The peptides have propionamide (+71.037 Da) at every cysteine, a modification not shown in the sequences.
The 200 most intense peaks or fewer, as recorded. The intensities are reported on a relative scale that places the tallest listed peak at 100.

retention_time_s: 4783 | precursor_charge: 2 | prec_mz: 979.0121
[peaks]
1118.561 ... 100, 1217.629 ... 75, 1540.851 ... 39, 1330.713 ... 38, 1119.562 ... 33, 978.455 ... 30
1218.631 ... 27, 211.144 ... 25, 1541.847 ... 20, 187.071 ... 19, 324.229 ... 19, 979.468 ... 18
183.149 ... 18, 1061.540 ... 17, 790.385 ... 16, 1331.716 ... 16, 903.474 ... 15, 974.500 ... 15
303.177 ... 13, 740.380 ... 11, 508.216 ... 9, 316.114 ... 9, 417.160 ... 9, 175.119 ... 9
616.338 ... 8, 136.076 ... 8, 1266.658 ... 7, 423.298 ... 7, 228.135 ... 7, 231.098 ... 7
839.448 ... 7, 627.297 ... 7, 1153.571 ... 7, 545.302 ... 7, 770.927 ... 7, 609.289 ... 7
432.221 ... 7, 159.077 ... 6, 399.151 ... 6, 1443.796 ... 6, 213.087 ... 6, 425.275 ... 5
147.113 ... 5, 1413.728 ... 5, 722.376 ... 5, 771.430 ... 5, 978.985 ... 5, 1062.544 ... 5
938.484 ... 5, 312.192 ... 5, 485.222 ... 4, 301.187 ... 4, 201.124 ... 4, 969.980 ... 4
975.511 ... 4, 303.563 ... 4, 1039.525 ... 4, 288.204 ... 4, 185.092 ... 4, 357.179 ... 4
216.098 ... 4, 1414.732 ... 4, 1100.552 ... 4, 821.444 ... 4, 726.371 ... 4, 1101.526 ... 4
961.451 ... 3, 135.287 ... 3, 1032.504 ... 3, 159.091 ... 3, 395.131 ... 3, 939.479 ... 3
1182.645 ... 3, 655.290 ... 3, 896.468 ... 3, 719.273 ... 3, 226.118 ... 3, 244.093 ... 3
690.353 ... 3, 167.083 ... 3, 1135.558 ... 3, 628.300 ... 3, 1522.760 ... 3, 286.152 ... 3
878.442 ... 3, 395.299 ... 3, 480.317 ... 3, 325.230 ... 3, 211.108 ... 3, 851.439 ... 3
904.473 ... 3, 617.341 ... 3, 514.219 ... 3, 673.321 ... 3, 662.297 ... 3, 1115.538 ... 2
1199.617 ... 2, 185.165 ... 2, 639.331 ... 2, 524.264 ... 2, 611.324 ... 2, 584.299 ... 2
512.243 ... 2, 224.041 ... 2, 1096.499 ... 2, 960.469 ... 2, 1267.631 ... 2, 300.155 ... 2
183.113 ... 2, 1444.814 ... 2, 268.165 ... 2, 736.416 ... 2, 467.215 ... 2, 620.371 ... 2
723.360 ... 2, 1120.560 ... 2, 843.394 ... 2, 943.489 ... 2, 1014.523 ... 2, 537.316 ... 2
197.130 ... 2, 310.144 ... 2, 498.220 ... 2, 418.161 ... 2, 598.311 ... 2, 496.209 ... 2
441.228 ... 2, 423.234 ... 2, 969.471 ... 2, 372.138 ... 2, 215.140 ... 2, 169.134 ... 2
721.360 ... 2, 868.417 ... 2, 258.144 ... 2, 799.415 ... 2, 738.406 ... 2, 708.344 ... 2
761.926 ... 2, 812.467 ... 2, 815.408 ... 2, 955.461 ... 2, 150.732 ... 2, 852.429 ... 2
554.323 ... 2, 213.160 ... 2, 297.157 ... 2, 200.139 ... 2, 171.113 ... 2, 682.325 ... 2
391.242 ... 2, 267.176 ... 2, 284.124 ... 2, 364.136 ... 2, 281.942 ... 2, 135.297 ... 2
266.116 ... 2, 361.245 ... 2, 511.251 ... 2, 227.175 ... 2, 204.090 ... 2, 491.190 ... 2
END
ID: GEETPIIVGSALCALEQR (confidence 90%)
Formula: C83H141N23O29S
Cleavages seen: 16 of 17
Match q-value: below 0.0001
Taxon: Bos taurus
Order taken from the database: G1-E2
Assignments: 159.077 -> a2 | 175.119 -> y1 | 183.149 -> internal PI-CO | 185.165 -> internal IV-CO | 187.071 -> b2 | 211.144 -> internal PI | 213.087 -> internal ET-H2O | 213.160 -> internal IV | 216.098 -> internal GSA | 227.175 -> internal II | 231.098 -> internal ET | 286.152 -> y2-NH3 | 303.177 -> y2 | 312.192 -> internal TPI | 316.114 -> b3 | 324.229 -> internal PII | 325.230 -> internal PII iso1 | 399.151 -> b4-H2O | 417.160 -> b4 | 418.161 -> b4 iso1 | 423.298 -> internal PIIV | 425.275 -> internal TPII | 432.221 -> y3 | 480.317 -> internal PIIVG | 496.209 -> b5-H2O | 514.219 -> b5 | 545.302 -> y4 | 609.289 -> b6-H2O | 616.338 -> y5 | 617.341 -> y5 iso1 | 627.297 -> b6 | 628.300 -> b6 iso1 | 722.376 -> b7-H2O | 740.380 -> b7 | 761.926 -> y14-H2O^2+ | 770.927 -> y14^2+ | 771.430 -> y14^2+ iso1 | 790.385 -> y6 | 821.444 -> y15^2+ | 839.448 -> b8 | 896.468 -> b9 | 903.474 -> y7 | 904.473 -> y7 iso1 | 974.500 -> y8 | 975.511 -> y8 iso1 | 1061.540 -> y9 | 1062.544 -> y9 iso1 | 1100.552 -> y10-H2O | 1101.526 -> y10-NH3 | 1118.561 -> y10 | 1119.562 -> y10 iso1 | 1120.560 -> y10 iso2 | 1199.617 -> y11-H2O | 1217.629 -> y11 | 1218.631 -> y11 iso1 | 1330.713 -> y12 | 1331.716 -> y12 iso1 | 1443.796 -> y13 | 1540.851 -> y14 | 1541.847 -> y14 iso1

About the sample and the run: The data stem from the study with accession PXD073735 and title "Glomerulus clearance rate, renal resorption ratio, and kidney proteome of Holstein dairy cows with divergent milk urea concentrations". The sample was prepared from Bos taurus. Digested with trypsin. Instrument of acquisition: Q Exactive HF.